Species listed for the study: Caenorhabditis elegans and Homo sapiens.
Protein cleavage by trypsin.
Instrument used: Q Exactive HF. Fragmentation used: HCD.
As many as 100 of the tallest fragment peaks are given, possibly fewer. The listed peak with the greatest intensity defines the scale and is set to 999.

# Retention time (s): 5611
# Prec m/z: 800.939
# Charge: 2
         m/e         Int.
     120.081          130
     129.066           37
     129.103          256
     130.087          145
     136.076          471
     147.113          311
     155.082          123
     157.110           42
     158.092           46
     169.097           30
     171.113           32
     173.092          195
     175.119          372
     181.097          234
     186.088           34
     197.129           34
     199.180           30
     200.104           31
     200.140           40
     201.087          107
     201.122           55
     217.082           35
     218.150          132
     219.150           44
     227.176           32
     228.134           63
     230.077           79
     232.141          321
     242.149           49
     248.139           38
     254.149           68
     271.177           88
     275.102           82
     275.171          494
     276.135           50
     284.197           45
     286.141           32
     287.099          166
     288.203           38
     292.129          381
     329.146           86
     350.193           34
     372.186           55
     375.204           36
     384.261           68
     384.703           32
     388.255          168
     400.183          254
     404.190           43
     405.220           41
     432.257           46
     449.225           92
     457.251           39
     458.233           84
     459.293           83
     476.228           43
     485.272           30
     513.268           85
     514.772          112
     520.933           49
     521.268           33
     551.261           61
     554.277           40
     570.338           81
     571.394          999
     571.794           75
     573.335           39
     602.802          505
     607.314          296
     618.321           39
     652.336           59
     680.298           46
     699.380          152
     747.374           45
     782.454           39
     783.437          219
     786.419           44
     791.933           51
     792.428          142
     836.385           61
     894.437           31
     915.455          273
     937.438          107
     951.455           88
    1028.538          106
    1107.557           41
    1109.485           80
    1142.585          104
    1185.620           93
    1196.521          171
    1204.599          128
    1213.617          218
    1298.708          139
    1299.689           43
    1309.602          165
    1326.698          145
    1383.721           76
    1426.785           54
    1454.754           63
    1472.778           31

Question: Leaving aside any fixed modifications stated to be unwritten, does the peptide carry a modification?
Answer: No, there is none to report.

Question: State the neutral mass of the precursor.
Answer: The expression (m/z − 1.00728) × 2 evaluates to 1599.863 Da.

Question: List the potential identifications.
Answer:
  RASAALESELNAIGAK | confident, 99%

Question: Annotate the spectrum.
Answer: y3 (275.171); y1 (147.113); b12++ (607.314); b9 (915.455); y1-H2O (129.103); b12 (1213.617); y4 (388.255); b7 (699.380); b13 (1326.698); y1-NH3 (130.087); precursor-NH3++ (792.428); a13 (1298.708); y2 (218.150); b10++ (514.772); b10 (1028.538); b11 (1142.585); a12 (1185.620); b9-H2O++ (449.225); b9++ (458.233); y5 (459.293); b6 (570.338); b14 (1383.721); b11++ (571.794); b15 (1454.754); y2-NH3 (201.122); precursor-H2O++ (791.933); int AIG (242.149); b8 (786.419); y2-H2O (200.140); b5 (457.251); y6 (573.335); b8-H2O++ (384.703)

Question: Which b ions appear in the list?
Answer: b5, b6, b7, b8, b9, b10, b11, b12, b13, b14 and b15.

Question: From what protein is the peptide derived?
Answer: Cytochrome b-c1 complex subunit 1, mitochondrial (ucr-1, P98080, Caenorhabditis elegans), residues 94 to 109.